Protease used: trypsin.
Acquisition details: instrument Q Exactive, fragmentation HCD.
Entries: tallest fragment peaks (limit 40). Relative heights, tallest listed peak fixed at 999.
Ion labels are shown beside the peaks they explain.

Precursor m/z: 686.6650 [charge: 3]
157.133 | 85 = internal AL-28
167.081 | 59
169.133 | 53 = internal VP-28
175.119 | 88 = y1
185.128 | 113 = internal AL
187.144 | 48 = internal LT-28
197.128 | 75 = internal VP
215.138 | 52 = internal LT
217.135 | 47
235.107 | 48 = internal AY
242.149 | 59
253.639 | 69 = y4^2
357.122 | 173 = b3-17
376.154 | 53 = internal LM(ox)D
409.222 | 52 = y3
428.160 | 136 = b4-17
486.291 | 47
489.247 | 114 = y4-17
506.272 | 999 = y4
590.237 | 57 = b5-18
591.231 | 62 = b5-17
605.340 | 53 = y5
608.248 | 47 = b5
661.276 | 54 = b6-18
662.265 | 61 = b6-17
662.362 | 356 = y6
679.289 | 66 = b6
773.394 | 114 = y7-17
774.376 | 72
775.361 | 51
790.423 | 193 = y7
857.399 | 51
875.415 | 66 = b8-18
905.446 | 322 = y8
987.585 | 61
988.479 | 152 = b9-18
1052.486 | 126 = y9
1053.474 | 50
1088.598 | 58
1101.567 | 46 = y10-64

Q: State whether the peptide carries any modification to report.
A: Yes. Modification(s): oxidation on M10.

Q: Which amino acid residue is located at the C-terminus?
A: That is arginine (R).

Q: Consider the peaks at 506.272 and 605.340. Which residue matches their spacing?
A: They sit 99.068 apart, and that matches valine (V) (residue mass 99.068).

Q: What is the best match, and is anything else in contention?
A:
1. QMNAYALTLM(ox)DQGVPFSR, probability 99%

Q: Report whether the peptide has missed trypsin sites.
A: No missed cleavages.

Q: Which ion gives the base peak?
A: That peak, m/z 506.272, is y4: the last 4 residues (PFSR), charge 1+.

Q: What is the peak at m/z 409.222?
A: Ion y3 is the peak at m/z 409.222: the last 3 residues (FSR), charge 1+.